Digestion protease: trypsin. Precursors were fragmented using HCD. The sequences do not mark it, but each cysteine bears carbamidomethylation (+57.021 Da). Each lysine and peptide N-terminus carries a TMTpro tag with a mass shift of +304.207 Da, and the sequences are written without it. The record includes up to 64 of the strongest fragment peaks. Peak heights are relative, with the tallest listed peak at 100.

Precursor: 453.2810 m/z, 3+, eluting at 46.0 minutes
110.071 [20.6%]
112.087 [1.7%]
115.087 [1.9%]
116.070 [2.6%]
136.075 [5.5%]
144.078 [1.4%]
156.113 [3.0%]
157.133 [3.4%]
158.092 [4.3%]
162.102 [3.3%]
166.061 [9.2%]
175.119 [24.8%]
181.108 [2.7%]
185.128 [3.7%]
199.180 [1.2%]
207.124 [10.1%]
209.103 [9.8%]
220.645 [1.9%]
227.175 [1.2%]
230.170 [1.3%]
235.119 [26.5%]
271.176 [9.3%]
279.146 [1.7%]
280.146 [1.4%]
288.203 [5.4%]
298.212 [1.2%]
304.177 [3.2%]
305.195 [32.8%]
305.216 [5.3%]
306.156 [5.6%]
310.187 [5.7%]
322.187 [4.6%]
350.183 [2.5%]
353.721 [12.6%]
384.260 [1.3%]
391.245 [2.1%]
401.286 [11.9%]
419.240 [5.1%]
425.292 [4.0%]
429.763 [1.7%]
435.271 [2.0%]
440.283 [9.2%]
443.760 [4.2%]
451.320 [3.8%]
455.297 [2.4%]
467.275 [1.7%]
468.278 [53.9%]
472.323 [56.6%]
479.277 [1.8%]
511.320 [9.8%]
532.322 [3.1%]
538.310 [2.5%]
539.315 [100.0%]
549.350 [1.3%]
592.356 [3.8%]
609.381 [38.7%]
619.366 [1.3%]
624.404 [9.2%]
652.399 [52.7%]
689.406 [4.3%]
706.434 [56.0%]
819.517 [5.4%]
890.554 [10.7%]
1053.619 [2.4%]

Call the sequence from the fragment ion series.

At charge 3+, a precursor m/z of 453.2810 gives a neutral mass of 1356.821 Da.

Take water plus a proton (19.018) as the start and read the y series from the C-terminus:
y1 175.119: +156.101 = R
y2 288.203: +113.084 = L/I
y3 401.286: +113.083 = L/I
y4 472.323: +71.037 = A
y5 609.381: +137.058 = H
y6 706.434: +97.053 = P
y7 819.517: +113.083 = L/I
y8 890.554: +71.037 = A
Last y -> MH+ (whole peptide): 467.27 = Y with the terminal +304.21

b series (read from the N-terminus; start 1.007, a proton):
b1 468.278: +467.271 = Y with the terminal +304.21
b2 539.315: +71.037 = A
b3 652.399: +113.084 = L/I

Calculated mass 1356.820 Da; matched peptide YALPHAILR. Note that the steps do not separate L from I.

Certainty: confident
Ions assigned: y1 (175.119), y2 (288.203), y3 (401.286), y4 (472.323), y5 (609.381), y5^2 (305.195), y6 (706.434), y6^2 (353.721), y7 (819.517), y8 (890.554), b1 (468.278), b2 (539.315), b3 (652.399), b5^2 (443.760), b6^2 (479.277), b8^2 (592.356), y1-17 (158.092), y2-17 (271.176), y3-17 (384.260), y4-17 (455.297), y6-17 (689.406), a1 (440.283), a2 (511.320), a3 (624.404), int(AL-28) (157.133), int(HA-28) (181.108), int(AL) (185.128), int(IL-28) (199.180), int(PH-28) (207.124), int(HA) (209.103), int(IL) (227.175), int(PH) (235.119), int(AIL) (298.212), int(PHA) (306.156), int(HAI) (322.187), int(ALPH) (419.240), int(HAIL) (435.271), int(PHAIL) (532.322), imm. H (110.071), imm. R-17 (112.087), imm. Y (136.075), whole tag (305.216)